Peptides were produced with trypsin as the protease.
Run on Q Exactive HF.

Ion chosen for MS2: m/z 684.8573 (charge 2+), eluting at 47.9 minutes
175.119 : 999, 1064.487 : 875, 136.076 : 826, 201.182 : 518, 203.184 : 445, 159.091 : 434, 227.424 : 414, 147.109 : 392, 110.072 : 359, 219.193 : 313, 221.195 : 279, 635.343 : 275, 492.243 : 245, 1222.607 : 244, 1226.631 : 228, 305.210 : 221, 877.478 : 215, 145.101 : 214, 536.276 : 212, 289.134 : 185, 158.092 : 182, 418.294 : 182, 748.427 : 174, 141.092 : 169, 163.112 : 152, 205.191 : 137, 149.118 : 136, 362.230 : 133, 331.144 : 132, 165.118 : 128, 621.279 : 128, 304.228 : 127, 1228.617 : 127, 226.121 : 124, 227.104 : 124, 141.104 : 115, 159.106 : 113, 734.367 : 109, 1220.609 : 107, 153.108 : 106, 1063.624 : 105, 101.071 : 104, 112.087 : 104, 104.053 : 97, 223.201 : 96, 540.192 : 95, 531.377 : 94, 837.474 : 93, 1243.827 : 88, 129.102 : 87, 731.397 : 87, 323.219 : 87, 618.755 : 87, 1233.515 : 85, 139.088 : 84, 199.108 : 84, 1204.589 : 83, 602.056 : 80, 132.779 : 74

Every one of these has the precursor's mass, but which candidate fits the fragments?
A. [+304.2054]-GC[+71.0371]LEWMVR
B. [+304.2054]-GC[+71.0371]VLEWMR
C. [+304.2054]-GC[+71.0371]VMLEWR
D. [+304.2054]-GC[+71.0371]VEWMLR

Answer: B
How many b and y ions does each candidate match? 3 for A, 9 for B, 5 for C and 5 for D.

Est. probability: 90%
Annotation:
y1+: 175.12
y3+: 492.24
y4+: 621.28
y5+: 734.37
b1+: 362.23
b2+: 536.28
b3+: 635.34
b4+: 748.43
b5+: 877.48
y1-NH3+: 158.09
y2-NH3+: 289.13
M immonium: 104.05
R-NH3 immonium: 112.09
W immonium: 159.09
cleaved tag: 305.21